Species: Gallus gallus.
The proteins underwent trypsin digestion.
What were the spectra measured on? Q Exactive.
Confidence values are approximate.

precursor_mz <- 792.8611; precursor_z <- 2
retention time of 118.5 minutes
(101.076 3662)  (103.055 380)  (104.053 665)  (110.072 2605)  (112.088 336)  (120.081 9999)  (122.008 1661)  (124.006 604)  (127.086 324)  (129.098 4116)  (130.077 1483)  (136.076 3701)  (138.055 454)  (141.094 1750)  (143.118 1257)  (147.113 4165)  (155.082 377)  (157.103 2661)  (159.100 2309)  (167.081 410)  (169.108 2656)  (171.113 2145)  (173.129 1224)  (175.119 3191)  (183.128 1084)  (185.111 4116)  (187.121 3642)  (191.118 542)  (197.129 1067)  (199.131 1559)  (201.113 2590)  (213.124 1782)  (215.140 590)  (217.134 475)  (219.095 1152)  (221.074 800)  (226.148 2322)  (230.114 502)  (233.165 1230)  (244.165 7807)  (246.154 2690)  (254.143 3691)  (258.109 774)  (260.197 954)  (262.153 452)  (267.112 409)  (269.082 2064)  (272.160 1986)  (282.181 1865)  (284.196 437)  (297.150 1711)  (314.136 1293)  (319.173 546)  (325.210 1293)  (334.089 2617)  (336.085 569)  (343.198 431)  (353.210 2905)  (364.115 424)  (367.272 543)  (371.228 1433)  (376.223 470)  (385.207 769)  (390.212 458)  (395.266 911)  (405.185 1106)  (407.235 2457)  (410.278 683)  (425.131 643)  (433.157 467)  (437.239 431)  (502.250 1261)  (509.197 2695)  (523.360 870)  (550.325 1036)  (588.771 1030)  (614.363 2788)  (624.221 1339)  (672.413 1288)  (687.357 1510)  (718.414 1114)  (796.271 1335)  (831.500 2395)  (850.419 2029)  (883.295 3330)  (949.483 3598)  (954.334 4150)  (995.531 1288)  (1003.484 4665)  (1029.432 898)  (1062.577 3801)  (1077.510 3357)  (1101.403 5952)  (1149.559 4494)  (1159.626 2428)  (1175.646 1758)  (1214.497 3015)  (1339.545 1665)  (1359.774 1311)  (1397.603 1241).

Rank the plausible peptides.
{"GLTVLFASGDDGAGC(+45.99)R": "99%"}

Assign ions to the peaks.
175.119 -> y(1) +R, 509.197 -> y(5), 624.221 -> y(6) +D, 796.271 -> y(8) +GD, 883.295 -> y(9) +S, 954.334 -> y(10) +A, 1101.403 -> y(11) +F, 1214.497 -> y(12) +L, 171.113 -> b(2) +GL, 272.160 -> b(3) +T, 371.228 -> b(4) +V, 364.115 -> y(3)-NH3, 433.157 -> y(9)-H2O²⁺, 1397.603 -> y(14)-NH3, 143.118 -> a(2), 244.165 -> a(3), 112.088 -> imm. R-NH3, 120.081 -> imm. F

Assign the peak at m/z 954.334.
For m/z 954.334, the assignment is y(10): the last 10 residues (ASGDDGAGCR), charge 1+.